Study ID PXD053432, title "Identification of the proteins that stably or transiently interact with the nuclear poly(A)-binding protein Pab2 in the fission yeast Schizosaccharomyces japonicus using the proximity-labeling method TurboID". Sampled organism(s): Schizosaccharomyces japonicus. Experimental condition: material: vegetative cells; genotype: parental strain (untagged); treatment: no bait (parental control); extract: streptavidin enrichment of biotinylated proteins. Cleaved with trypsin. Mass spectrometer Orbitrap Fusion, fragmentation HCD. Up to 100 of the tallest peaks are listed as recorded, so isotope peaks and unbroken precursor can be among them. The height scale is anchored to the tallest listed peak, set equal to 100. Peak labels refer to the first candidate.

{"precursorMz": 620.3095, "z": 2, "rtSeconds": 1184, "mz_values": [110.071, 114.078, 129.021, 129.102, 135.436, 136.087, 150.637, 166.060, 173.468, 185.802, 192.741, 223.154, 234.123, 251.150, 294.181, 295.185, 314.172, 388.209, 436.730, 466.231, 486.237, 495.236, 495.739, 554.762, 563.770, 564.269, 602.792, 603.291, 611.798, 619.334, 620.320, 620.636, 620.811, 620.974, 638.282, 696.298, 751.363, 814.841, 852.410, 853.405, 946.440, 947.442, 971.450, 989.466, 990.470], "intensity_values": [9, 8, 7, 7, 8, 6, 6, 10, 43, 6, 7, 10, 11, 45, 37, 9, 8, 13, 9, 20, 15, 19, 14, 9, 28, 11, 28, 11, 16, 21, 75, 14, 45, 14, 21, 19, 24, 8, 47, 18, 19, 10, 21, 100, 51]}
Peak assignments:
mz,ion
294.181,y2
466.231,y4
638.282,y6
751.363,y7
852.410,y8
989.466,y9
495.236,y9++
563.770,y10++
251.150,b2
388.209,b3
946.440,b9
129.102,y1-H2O
971.450,y9-H2O
486.237,y9-H2O++
554.762,y10-H2O++
223.154,a2
611.798,precursor-NH3++
110.071,imm. H
295.185,y2 M+1
495.739,y9++ M+1
564.269,y10++ M+1
947.442,b9 M+1
990.470,y9 M+1
Leading candidate: LHHTLGDGDFK
Confidence in the match: very strong, 99%
Formula: C55H82N16O17
Mass error: +0.0 ppm
Intensity explained: 59%
Cleavages seen: 7 of 10
Precursor neutral mass: 1238.604 Da
Termini: one end was not made by the enzyme
Residues the ladder does not order: G6-D7, G8-D9, F10-K11